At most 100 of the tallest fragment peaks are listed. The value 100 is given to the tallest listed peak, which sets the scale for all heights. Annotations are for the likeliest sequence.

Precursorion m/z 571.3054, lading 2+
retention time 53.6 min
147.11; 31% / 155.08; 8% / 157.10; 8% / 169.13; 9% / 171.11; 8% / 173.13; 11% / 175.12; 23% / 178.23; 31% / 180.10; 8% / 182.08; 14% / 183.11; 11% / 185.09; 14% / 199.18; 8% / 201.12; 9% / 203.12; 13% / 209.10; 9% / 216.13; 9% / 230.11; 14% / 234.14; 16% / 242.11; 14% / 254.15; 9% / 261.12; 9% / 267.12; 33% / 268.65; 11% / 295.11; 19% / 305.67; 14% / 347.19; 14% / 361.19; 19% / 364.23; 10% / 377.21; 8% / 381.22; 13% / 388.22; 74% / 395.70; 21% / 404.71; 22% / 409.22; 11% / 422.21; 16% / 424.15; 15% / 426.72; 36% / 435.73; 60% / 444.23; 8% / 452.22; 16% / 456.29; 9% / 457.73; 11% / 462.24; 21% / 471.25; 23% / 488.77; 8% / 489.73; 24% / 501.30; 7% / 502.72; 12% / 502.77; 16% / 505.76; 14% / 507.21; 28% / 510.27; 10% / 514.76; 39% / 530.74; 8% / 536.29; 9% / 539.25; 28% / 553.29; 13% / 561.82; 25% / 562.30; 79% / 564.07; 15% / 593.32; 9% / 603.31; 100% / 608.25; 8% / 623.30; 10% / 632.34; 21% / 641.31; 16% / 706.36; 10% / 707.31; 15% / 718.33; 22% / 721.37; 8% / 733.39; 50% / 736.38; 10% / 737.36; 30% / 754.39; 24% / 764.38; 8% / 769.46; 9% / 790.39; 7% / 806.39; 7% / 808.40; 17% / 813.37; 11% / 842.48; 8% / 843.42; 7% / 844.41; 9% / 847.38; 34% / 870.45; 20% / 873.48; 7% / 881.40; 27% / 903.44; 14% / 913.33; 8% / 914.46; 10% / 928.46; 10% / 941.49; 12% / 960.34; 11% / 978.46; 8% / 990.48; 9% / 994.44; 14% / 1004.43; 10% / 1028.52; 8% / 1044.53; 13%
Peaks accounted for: 147.11: y1 +K | 234.14: y2 +S | 388.22: y4 +PG | 501.30: y5 +L | 632.34: y6 +M | 733.39: y7 +T | 870.45: y8 +H | 435.73: y8 2+ | 941.49: y9 +A | 471.25: y9 2+ | 1028.52: y10 +S | 514.76: y10 2+ | 201.12: b2 +LS | 409.22: b4 +AH | 510.27: b5 +T | 641.31: b6 +M | 754.39: b7 +L | 216.13: y2-H2O | 426.72: y8-H2O 2+ | 462.24: y9-H2O 2+ | 505.76: y10-H2O 2+ | 183.11: b2-H2O | 254.15: b3-H2O | 623.30: b6-H2O | 736.38: b7-H2O | 173.13: a2 | 381.22: a4 | 562.30: p-H2O 2+ | 242.11: int. PGS
Best hit: LSAHTMLPGSK - almost certain
Mods: none; Cleavages seen: 9 of 10; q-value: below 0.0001; Organism: Mus musculus; Precursor neutral mass: 1140.596 Da
Looks chimeric with: RELHGQSPVVTPC[Methylthio]NK/3 at m/z 570.95, with 507.21: y4 | 536.29: b4 | 608.25: y5 | 721.37: b6 | 806.39: y7 | 808.40: b7 | 903.44: y8 | 990.48: y9

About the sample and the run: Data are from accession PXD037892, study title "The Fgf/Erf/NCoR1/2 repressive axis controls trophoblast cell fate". Material from Mus musculus was analysed. Cleaved with trypsin. The experiment used HCD for fragmentation.